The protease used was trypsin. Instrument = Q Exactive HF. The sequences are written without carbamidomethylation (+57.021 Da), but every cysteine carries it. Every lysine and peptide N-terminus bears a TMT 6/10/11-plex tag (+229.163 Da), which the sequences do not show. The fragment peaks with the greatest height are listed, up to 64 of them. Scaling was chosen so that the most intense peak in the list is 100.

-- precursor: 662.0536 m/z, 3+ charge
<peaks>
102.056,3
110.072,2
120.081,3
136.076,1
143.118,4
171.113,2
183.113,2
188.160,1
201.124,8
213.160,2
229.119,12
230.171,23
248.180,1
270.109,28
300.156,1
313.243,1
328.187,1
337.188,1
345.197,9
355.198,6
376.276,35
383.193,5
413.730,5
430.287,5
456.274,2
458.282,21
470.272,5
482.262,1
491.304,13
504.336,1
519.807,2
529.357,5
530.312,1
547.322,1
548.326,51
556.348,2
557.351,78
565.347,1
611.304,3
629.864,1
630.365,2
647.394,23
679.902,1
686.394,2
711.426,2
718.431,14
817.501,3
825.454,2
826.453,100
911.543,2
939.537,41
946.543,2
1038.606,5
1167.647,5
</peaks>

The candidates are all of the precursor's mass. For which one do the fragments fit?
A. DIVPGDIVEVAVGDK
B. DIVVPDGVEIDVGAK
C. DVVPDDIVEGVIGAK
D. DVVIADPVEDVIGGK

A, which is DIVPGDIVEVAVGDK. In terms of matched b and y ions, the counts are 15 for A, 7 for B, 3 for C and 7 for D.

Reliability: confident
Labelled peaks:
826.453: b6+
557.351: b3+
548.326: y3+
939.537: b7+
376.276: y1+
270.109: int PGD
647.394: y4+
230.171: tag ion
458.282: b2+
718.431: y5+
491.304: y2+
229.119: int DI
345.197: b1+
201.124: int DI-CO
1167.647: b9+
529.357: a3+
383.193: int PGDI
430.287: a2+
1038.606: b8+
143.118: int VA-CO
817.501: y6+
611.304: int PGDIVE
102.056: imm. E
171.113: int VA
946.543: y7+
630.365: y4-NH3+
711.426: b5+
213.160: int IV
911.543: a7+
482.262: int PGDIV
328.187: int DIV
530.312: y3-H2O+
300.156: int EVA
547.322: y14+++